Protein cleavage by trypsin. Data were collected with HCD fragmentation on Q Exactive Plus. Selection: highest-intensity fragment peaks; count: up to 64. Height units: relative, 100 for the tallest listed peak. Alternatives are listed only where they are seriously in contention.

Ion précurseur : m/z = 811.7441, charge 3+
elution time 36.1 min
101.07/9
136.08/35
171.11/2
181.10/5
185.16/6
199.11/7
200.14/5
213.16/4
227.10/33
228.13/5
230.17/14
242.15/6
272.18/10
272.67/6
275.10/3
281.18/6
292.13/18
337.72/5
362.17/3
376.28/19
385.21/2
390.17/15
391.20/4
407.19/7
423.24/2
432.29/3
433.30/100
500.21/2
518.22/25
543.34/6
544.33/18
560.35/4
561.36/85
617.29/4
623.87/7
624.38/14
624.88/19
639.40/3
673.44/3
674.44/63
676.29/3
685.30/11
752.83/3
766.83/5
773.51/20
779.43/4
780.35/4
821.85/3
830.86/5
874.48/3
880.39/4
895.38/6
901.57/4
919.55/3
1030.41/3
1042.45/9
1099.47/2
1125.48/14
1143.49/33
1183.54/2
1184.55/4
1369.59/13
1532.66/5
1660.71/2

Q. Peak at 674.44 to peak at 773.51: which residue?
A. It works out to 99.07, which fits valine (V) (residue mass 99.07).

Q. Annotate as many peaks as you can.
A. y1 376.28, y2 433.30, y3 561.36, y3²⁺ 281.18, y4 674.44, y4²⁺ 337.72, y5 773.51, y6 901.57, b2 171.11, b4 385.21, b7 780.35, b8 895.38, b9 1042.45, b10 1143.49, b12 1369.59, b12²⁺ 685.30, b13 1532.66, b13²⁺ 766.83, b14 1660.71, b14²⁺ 830.86, b15²⁺ 880.39, y3-H2O 543.34, y3-NH3 544.33, y3-NH3²⁺ 272.67, b10-H2O 1125.48, b12-H2O²⁺ 676.29, b14-H2O²⁺ 821.85, int(TP-H2O) 181.10, int(VI-CO) 185.16, int(TP) 199.11, int(QV-CO) 200.14, int(VI) 213.16, int(PE) 227.10, int(QV) 228.13, int(IQ) 242.15, int(YQ) 292.13, int(PEY) 390.17, int(YQV) 391.20, int(PEYQ) 518.22, int(PEYQV) 617.29, imm. Q 101.07, imm. Y 136.08, whole tag 230.17

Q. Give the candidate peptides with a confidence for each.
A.
  LGVDEEHDFTPEYQVIQGK[TMT6plex] (confidence 0.99)